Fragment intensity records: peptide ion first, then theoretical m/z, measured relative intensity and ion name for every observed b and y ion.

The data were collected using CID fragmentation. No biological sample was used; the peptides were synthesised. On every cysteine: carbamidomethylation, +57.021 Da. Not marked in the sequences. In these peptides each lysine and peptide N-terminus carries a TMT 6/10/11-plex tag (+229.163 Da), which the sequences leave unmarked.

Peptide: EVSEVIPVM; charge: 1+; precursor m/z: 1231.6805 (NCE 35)
359.213[20] b1
458.281[40] b2
545.313[50] b3
674.356[370] b4
773.424[760] b5
886.508[1000] b6
983.561[40] b7
1082.630[210] b8

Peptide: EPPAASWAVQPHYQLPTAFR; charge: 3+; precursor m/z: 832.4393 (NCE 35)
322.187[39] y2
359.213[235] b1
393.224[39] y3
416.737[20] y7++
456.266[78] b2
498.269[78] y8++
553.318[20] b3
566.799[98] y9++
591.325[471] y5
615.325[706] y10++
624.355[157] b4
679.354[59] y11++
695.393[255] b5
704.409[216] y6
728.888[118] y12++
750.893[196] b12++
764.407[431] y13++
782.425[471] b6
857.447[39] y14++
896.454[314] b14++
900.963[39] y15++
936.481[39] y16++
952.996[510] b15++
968.504[137] b7
972.000[59] y17++
995.531[373] y8
1001.523[39] b16++
1020.526[78] y18++
1039.541[235] b8
1052.047[98] b17++
1069.052[686] y19++
1087.565[59] b18++
1132.590[157] y9
1138.609[255] b9
1161.099[216] b19++
1229.643[1000] y10
1266.668[529] b10
1357.701[137] y11
1363.721[78] b11
1456.770[59] y12

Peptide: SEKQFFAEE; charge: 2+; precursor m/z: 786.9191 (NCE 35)
317.202[30] b1
348.140[10] y3
446.245[80] b2
466.284[190] b4++
495.209[20] y4
539.818[470] b5++
613.353[930] b6++
628.822[20] y8++
642.277[10] y5
648.871[620] b7++
713.393[1000] b8++
770.336[50] y6
803.503[40] b3
931.561[70] b4
1078.630[60] b5
1127.593[100] y7
1225.698[30] b6
1256.636[40] y8
1296.735[20] b7

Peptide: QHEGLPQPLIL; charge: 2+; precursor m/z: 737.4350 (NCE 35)
397.722[10] b5++
455.323[130] y4
495.288[20] b2
510.277[270] b7++
558.824[100] y10++
615.346[840] b9++
624.330[20] b3
671.888[1000] b10++
680.434[190] y6
681.352[70] b4
793.518[20] y7
794.436[370] b5
891.489[10] b6
1019.547[350] b7

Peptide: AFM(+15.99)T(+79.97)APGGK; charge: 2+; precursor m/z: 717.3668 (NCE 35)
301.207[60] b1
329.708[10] y5++
376.276[70] y1
420.215[50] y6++
433.297[50] y2
448.276[90] b2
490.319[30] y3
567.267[10] y8++
587.371[800] y4
595.311[80] b3
658.409[1000] y5
776.325[50] b4
839.423[20] y6
847.362[60] b5
986.458[10] y7
1001.436[20] b7
1058.458[20] b8
1133.526[30] y8

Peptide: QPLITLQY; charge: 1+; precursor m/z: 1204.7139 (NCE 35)
358.229[383] b1
455.282[100] b2
524.271[50] y4
568.366[567] b3
637.356[33] y5
681.450[1000] b4
750.440[17] y6
782.497[717] b5
847.492[300] y7
895.581[567] b6
1023.640[667] b7

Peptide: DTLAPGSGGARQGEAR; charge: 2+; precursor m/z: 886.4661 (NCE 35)
345.197[40] b1
446.245[30] b2
559.329[70] b3
560.279[40] y5
571.787[30] y12++
607.305[20] y13++
630.366[110] b4
663.847[10] y14++
699.370[10] b13++
714.371[1000] y15++
716.380[10] y6
763.892[40] b14++
784.440[10] b6
799.410[70] b15++
871.472[10] b7
1142.566[50] y12
1212.653[10] b11
1213.603[20] y13
1427.735[10] y15
1526.776[70] b14
1597.813[20] b15

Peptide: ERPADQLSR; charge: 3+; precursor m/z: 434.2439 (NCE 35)
131.579[19] y2++
175.119[132] y1
258.161[226] b2++
262.151[94] y2
342.206[57] b4++
359.213[76] b1
375.235[132] y3
393.709[94] y7++
399.719[1000] b5++
463.748[264] b6++
471.759[38] y8++
503.294[717] y4
515.314[38] b2
520.290[340] b7++
563.806[434] b8++
618.321[132] y5
689.358[19] y6
786.410[76] y7